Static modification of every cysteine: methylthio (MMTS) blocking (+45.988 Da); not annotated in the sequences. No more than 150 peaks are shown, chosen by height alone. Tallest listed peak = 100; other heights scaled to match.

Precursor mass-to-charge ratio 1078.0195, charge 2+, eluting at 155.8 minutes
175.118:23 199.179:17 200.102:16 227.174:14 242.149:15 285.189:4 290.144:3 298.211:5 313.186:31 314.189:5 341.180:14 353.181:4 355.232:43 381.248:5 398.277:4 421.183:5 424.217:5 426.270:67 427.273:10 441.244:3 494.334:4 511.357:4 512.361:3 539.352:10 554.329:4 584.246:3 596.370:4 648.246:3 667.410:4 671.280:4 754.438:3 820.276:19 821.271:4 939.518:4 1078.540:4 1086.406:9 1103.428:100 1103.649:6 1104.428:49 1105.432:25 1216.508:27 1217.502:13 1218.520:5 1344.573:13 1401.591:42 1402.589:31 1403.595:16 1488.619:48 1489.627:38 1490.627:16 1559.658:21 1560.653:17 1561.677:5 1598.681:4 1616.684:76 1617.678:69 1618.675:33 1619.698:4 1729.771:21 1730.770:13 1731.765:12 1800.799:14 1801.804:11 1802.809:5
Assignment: LIQALGASGQLPSVCSYMDR - 60% / IIQALGASGQLPSVCSYMDR - 35%
I/L variants: identical fragment masses.
Measured neutral mass: 2154.024 Da
Fragment matches (first sequence): 175.118 = y_1+, 199.179 = a_2+, 200.102 = internal QA, 227.174 = b_2+, 242.149 = internal IQ, 290.144 = y_2+, 313.186 = internal IQA, 314.189 = internal IQA M+1, 355.232 = b_3+, 398.277 = a_4+, 421.183 = y_3+, 426.270 = b_4+, 427.273 = b_4+ M+1, 511.357 = a_5+, 512.361 = a_5+ M+1, 539.352 = b_5+, 584.246 = y_4+, 596.370 = b_6+, 667.410 = b_7+, 671.280 = y_5+, 754.438 = b_8+, 820.276 = y_6+, 939.518 = b_10+, 1086.406 = y_9-NH3+, 1103.428 = y_9+, 1104.428 = y_9+ M+1, 1105.432 = y_9+ M+2, 1216.508 = y_10+, 1217.502 = y_10+ M+1, 1344.573 = y_11+, 1401.591 = y_12+, 1402.589 = y_12+ M+1, 1403.595 = y_12+ M+2, 1488.619 = y_13+, 1489.627 = y_13+ M+1, 1490.627 = y_13+ M+2, 1559.658 = y_14+, 1560.653 = y_14+ M+1, 1598.681 = y_15-H2O+, 1616.684 = y_15+, 1617.678 = y_15+ M+1, 1618.675 = y_15+ M+2, 1729.771 = y_16+, 1730.770 = y_16+ M+1, 1731.765 = y_16+ M+2, 1800.799 = y_17+, 1801.804 = y_17+ M+1, 1802.809 = y_17+ M+2

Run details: Taxon: Saccharomyces cerevisiae. Sample details: material: whole cell lysate, affinity pulldown eluate; medium: YPD; time: mid-exponential phase. Digestion protease: trypsin. Instrument: Q Exactive.